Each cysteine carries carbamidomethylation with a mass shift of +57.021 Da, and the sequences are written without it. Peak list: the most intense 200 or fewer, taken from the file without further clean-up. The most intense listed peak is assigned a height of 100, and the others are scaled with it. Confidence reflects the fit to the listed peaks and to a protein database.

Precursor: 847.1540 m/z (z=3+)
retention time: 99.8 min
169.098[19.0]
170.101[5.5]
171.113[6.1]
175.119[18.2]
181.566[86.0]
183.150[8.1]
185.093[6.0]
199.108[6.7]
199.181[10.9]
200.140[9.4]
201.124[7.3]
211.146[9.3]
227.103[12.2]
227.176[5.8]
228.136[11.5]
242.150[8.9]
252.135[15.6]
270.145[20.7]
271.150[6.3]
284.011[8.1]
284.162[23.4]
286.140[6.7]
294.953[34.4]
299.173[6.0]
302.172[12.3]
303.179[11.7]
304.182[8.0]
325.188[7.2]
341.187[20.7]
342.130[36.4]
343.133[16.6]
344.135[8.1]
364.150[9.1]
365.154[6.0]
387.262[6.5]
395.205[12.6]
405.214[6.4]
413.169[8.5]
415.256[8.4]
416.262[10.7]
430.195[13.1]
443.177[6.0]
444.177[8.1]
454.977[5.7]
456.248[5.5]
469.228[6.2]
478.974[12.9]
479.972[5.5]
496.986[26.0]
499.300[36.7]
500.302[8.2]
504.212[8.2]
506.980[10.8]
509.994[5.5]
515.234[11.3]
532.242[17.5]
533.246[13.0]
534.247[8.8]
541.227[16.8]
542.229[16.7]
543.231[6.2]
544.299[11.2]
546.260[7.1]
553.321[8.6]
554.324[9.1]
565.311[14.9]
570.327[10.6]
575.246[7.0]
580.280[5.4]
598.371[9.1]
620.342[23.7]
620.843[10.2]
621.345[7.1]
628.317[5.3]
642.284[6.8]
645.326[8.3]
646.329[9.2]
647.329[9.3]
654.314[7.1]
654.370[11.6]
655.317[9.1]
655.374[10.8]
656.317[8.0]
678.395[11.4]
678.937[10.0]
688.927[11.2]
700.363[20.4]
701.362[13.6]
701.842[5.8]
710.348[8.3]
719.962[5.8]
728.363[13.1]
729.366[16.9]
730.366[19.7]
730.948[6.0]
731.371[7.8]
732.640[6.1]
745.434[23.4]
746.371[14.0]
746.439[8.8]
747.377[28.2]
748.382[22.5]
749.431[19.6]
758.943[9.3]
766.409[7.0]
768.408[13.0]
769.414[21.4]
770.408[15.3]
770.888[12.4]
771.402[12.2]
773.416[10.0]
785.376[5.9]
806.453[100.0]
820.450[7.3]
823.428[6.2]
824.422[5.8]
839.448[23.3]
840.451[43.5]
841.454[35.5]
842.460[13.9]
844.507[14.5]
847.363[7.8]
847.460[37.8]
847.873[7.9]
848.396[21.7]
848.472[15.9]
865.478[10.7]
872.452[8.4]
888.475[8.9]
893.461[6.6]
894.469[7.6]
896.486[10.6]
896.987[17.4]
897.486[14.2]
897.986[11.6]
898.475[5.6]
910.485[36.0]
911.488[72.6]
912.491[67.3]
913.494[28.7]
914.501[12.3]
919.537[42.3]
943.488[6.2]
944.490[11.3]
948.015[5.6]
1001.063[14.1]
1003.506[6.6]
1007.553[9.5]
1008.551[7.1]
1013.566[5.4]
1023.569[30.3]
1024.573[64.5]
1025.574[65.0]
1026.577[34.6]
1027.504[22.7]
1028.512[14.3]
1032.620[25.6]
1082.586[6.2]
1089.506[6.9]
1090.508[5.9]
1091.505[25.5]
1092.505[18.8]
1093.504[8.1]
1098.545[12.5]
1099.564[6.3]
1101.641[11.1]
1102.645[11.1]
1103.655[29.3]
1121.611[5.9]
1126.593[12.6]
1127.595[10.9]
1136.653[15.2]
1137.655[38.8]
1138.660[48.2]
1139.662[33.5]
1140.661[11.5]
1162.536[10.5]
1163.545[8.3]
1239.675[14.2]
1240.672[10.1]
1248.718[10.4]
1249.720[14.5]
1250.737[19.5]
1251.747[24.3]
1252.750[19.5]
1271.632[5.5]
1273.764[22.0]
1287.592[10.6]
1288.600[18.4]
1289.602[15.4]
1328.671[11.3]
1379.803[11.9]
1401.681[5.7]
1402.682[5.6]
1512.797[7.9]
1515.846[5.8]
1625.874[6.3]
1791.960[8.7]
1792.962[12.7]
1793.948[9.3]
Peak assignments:
175.119: y1
499.300: y4
598.371: y5
745.434: y6
844.507: y7
1101.641: y9
1248.718: y10
1515.846: y12
228.136: b2
570.327: b5
1024.573: b9
749.431: y12-H2O++
806.453: y13-H2O++
1007.553: b9-NH3
200.140: a2
500.302: y4 iso1
746.439: y6 iso1
1008.551: b9-NH3 iso1
1025.574: b9 iso1
1026.577: b9 iso2
1102.645: y9 iso1
1249.720: y10 iso1
Match: NLTQLIINNPK(ac)FSK(ac)VFVPNLR (probable)
Molecular formula: C118H191N31O31; Calculated mass: 2538.4322 Da; Error: +3.1 ppm; Intensity explained: 17%; Cleavages seen: 10 of 20; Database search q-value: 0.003; Source protein: Ribonuclease P protein component, mitochondrial (RPM2, Q02773); Protein positions: 836-856; Species: Saccharomyces cerevisiae; Order taken from the database: N1-L2, T3-L5, I6-N9, P10-K11, S13-K14, P18-L20

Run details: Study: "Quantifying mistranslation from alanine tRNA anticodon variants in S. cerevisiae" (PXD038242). In terms of species, the sample is from Saccharomyces cerevisiae. The study measures how much alanine is wrongly incorporated into yeast proteins when cells express one of 57 alanine tRNAs with altered anticodons. Each strain carries a single-copy plasmid with one tRNA variant under doxycycline induction, and the proteome is analysed by LC-MS/MS to detect substitutions of the codon-specified amino acid by alanine. Sample conditions: material: cells; medium: medium lacking leucine and uracil. Digestion of the proteins employed trypsin. Spectra from Orbitrap Eclipse, fragmentation method HCD.